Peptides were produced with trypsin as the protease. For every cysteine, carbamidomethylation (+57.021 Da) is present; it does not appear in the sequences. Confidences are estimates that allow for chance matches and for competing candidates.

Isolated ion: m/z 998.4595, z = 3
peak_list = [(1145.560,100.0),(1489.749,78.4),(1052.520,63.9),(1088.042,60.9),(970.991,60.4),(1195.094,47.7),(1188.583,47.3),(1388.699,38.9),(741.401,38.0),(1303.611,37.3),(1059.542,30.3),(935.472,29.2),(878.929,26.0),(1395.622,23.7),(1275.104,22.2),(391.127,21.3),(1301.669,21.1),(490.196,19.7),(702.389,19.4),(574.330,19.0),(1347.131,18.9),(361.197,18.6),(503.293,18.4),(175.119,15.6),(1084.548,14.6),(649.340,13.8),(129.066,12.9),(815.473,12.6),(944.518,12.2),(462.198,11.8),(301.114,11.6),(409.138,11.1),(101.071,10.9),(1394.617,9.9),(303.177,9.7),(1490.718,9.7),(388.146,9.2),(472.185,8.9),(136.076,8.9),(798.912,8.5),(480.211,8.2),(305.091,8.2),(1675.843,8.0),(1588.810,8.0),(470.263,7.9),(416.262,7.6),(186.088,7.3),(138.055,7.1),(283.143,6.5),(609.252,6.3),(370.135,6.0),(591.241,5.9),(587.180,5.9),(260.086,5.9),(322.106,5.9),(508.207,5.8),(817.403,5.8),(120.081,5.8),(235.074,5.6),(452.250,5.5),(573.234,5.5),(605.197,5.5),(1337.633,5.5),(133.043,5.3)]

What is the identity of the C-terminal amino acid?
Arginine, i.e. R.

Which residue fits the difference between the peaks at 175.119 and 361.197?
Here the gap is 186.078, a match for tryptophan (W) with its residue mass of 186.079.

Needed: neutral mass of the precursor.
2992.357 Da, which is the difference m/z − 1.00728 multiplied by 3.

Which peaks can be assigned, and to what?
ion	m/z
y_1+	175.119
y_2+	361.197
y_11+	1084.548
y_13++	649.340
y_15++	741.401
y_16++	798.912
y_17++	878.929
y_18++	935.472
y_19++	970.991
y_20++	1052.520
y_21++	1088.042
y_22++	1145.560
y_23++	1195.094
y_24++	1275.104
y_25++	1303.611
y_26++	1347.131
b_2+	129.066
b_3+	186.088
b_4+	301.114
b_5+	388.146
b_7+	605.197
b_5-H2O+	370.135
a_2+	101.071
internal-GDS	260.086
internal-SGC	305.091
imm(C(cam))	133.043
imm(Y)	136.076

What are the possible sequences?
GAGDSGCVDAYALCDALGRPAVGVGGGEWR - 0.99
Probable co-eluting peptide: SSM[Oxidation]SVTSLEDELQASIQR, 2+, precursor 998.98. Ions: y_2+ 303.177, b_3+ 322.106, b_4+ 409.138, y_3+ 416.262, y_4+ 503.293, b_5+ 508.207, y_5+ 574.330, b_6+ 609.252, y_6+ 702.389, y_7+ 815.473, y_8+ 944.518, y_9+ 1059.542, y_10+ 1188.583, y_11+ 1301.669, y_12+ 1388.699, y_13+ 1489.749, y_14+ 1588.810, y_15+ 1675.843